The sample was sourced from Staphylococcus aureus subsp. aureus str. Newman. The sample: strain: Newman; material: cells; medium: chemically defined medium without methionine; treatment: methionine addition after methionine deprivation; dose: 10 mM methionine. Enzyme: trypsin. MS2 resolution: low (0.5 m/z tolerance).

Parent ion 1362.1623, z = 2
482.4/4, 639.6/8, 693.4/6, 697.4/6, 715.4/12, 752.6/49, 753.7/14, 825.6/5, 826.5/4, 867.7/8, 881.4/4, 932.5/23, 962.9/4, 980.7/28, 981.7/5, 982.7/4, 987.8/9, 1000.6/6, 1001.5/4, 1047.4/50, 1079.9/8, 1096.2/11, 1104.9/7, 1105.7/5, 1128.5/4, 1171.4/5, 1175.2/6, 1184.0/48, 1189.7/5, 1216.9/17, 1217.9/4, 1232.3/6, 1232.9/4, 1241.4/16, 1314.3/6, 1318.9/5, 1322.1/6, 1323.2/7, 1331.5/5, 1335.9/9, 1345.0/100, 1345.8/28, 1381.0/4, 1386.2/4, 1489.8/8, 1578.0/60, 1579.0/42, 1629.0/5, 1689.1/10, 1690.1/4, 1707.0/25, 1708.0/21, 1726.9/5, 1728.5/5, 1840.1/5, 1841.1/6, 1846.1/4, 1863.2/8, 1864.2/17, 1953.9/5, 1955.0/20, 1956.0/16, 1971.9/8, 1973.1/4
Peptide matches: {"QNDSADTEGVEPTYHVLDLQNVLR[Label:13C(6)15N(4)]": 0.99}
Mods: a heavy SILAC label on R24
Mass error: +1.0 ppm
Share of listed intensity explained: 64%
Backbone bonds with an ion: 13 of 23
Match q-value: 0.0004
Source protein: Aspartyl/glutamyl-tRNA(Asn/Gln) amidotransferase subunit C (gatC, A6QIC9)
Residues the ladder does not order: Q1-N2, S4-A5, T7-E8, G9-V10, P12-Y14, Q20-R24
Matched peaks: y_5 = 639.6, b_7-NH3 = 715.4, y_6 = 752.6, y_6 isotope = 753.7, y_7 = 867.7, y_8 = 980.7, y_8 isotope = 981.7, y_17-H2O++ = 987.8, b_10-NH3 = 1000.6, b_10-NH3 isotope = 1001.5, y_18++ = 1047.4, y_9 = 1079.9, y_19++ = 1104.9, b_11-H2O = 1128.5, y_21++ = 1184.0, y_10 = 1216.9, y_10 isotope = 1217.9, y_22-H2O++ = 1232.3, y_22++ = 1241.4, b_14-H2O = 1489.8, y_13 = 1578.0, y_13 isotope = 1579.0, y_14-H2O = 1689.1, y_14-H2O isotope = 1690.1, y_14 = 1707.0, y_14 isotope = 1708.0, b_16-NH3 = 1726.9, y_16-NH3 = 1846.1, y_16 = 1863.2, b_18-H2O = 1953.9, b_18-NH3 = 1955.0, b_18-NH3 isotope = 1956.0, b_18 = 1971.9, b_18 isotope = 1973.1